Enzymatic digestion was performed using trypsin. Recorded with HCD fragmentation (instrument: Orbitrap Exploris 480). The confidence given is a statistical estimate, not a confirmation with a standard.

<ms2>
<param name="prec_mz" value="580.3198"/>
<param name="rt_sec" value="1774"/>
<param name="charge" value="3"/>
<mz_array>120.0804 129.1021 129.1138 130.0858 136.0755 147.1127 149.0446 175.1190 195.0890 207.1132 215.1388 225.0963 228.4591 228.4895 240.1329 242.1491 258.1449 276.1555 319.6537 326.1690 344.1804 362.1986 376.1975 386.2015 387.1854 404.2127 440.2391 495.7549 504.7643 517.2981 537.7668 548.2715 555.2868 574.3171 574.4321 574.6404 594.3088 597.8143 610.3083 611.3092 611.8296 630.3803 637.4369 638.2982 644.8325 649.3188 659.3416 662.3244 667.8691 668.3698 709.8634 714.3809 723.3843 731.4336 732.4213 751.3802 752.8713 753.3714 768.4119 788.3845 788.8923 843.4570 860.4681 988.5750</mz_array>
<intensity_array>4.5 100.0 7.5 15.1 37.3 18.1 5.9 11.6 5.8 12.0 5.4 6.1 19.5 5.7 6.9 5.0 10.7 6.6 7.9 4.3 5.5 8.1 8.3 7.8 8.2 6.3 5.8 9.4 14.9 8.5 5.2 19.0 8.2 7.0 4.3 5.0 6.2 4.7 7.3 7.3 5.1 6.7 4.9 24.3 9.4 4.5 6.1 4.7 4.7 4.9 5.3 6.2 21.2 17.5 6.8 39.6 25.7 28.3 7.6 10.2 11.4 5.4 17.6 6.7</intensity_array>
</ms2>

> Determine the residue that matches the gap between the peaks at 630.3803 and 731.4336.
Gap of 101.0533 observed, consistent with residue mass 101.0477 for threonine (T).

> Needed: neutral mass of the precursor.
The neutral mass is 1737.938 Da, from (m/z − 1.00728) × 3.

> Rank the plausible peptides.
GHRESALKETLLQEK
Chance of being right: 99%
Next best: none

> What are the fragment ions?
y1-H2O 129.1021 | R immonium 129.1138 | y1-NH3 130.0858 | y1 147.1127 | b2 195.0890 | internal TL 215.1388 | internal LQ 242.1491 | y2-H2O 258.1449 | y2 276.1555 | b6^2 319.6537 | internal ETL-H2O 326.1690 | internal ETL 344.1804 | b7^2 376.1975 | y3-H2O 386.2015 | y3-NH3 387.1854 | y3 404.2127 | b8^2 440.2391 | b9-H2O^2 495.7549 | b9^2 504.7643 | y4 517.2981 | b10^2 555.2868 | p-H2O^3 574.3171 | p-NH3^3 574.6404 | a6 610.3083 | b11^2 611.8296 | y5 630.3803 | b6 638.2982 | b12^2 668.3698 | a7 723.3843 | y6 731.4336 | b7 751.3802 | y7 860.4681 | y8 988.5750